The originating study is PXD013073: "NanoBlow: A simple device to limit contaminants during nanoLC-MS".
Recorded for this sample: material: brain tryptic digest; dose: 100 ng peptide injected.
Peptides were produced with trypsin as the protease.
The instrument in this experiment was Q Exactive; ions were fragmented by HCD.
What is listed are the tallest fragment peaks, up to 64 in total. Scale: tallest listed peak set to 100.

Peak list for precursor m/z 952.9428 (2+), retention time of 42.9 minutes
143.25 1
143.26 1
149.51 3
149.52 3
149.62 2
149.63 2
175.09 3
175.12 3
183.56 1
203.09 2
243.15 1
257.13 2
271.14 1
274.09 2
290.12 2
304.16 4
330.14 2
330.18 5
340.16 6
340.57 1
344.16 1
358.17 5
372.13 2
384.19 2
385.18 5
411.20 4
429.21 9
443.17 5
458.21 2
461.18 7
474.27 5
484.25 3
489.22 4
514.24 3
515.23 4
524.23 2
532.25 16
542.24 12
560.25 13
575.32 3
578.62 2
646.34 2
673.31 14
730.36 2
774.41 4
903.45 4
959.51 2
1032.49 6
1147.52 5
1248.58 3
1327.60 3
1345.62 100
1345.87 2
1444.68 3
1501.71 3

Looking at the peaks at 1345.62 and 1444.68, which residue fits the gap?
Measured gap 99.06 versus residue mass 99.07: a match to valine (V).

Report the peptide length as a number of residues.
19 residues in total.

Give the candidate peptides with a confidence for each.
MASGGGVPTDEEQATGLER (confidence 0.99)

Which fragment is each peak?
y1 175.12 | y2 304.16 | y4 474.27 | y5 575.32 | y6 646.34 | y7 774.41 | y8 903.45 | y9 1032.49 | y10 1147.52 | y11 1248.58 | y12 1345.62 | y12^2 673.31 | y13 1444.68 | y14 1501.71 | b2 203.09 | b3 290.12 | b6 461.18 | b7 560.25 | y12-18 1327.60 | b6-18 443.17 | b7-18 542.24 | a2 175.09 | a7 532.25 | int. GGGV 271.14 | int. QATG 358.17

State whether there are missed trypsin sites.
Zero missed sites.